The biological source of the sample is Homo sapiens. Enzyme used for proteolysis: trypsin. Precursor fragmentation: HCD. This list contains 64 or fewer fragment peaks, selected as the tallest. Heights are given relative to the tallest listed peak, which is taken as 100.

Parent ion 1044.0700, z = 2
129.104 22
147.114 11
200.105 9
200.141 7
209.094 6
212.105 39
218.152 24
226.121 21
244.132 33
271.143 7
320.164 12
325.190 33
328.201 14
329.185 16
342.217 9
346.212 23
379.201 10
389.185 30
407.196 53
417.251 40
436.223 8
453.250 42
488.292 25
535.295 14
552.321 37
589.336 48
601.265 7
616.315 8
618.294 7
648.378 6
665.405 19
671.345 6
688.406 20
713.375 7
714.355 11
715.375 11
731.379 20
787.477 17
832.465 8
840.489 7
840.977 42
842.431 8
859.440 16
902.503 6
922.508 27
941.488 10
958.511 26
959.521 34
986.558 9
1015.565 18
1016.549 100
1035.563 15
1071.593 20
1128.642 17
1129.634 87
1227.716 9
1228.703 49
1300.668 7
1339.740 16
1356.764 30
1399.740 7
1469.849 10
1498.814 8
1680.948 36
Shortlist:
* DKYPNLQVIGGN[Deamidated]VVTAAQAK (99%)
Formula: C92H151N25O30; Calculated monoisotopic mass: 2086.1059 Da; Explained intensity: 90%; Backbone bonds with an ion: 18 of 19; Source protein: Inosine-5'-monophosphate dehydrogenase 2 (IMPDH2, P12268); Position in protein: 292-311; Species: Homo sapiens
Annotated peaks:
| m/z | ion |
|---|---|
| 147.11 | y1 |
| 218.15 | y2 |
| 346.21 | y3 |
| 417.25 | y4 |
| 488.29 | y5 |
| 589.34 | y6 |
| 688.41 | y7 |
| 787.48 | y8 |
| 902.50 | y9 |
| 959.52 | y10 |
| 1016.55 | y11 |
| 1129.63 | y12 |
| 1228.70 | y13 |
| 1356.76 | y14 |
| 1469.85 | y15 |
| 1680.95 | y17 |
| 840.98 | y17^2 |
| 922.51 | y18^2 |
| 986.56 | y19^2 |
| 244.13 | b2 |
| 407.20 | b3 |
| 618.29 | b5 |
| 731.38 | b6 |
| 859.44 | b7 |
| 958.51 | b8 |
| 1071.59 | b9 |
| 1300.67 | b12 |
| 1399.74 | b13 |
| 1498.81 | b14 |
| 129.10 | y1-H2O |
| 200.14 | y2-H2O |
| 328.20 | y3-H2O |
| 329.19 | y3-NH3 |
| 1339.74 | y14-NH3 |
| 832.47 | y17-NH3^2 |
| 226.12 | b2-H2O |
| 389.19 | b3-H2O |
| 601.27 | b5-NH3 |
| 713.38 | b6-H2O |
| 714.36 | b6-NH3 |
| 941.49 | b8-NH3 |
| 379.20 | a3 |
| 1035.56 | p-NH3^2 |
| 200.11 | int(AQ) |
| 212.11 | int(PN) |
| 271.14 | int(AAQ) |
| 325.19 | int(PNL) |
| 453.25 | int(PNLQ) |
| 552.32 | int(PNLQV) |
| 665.41 | int(PNLQVI) |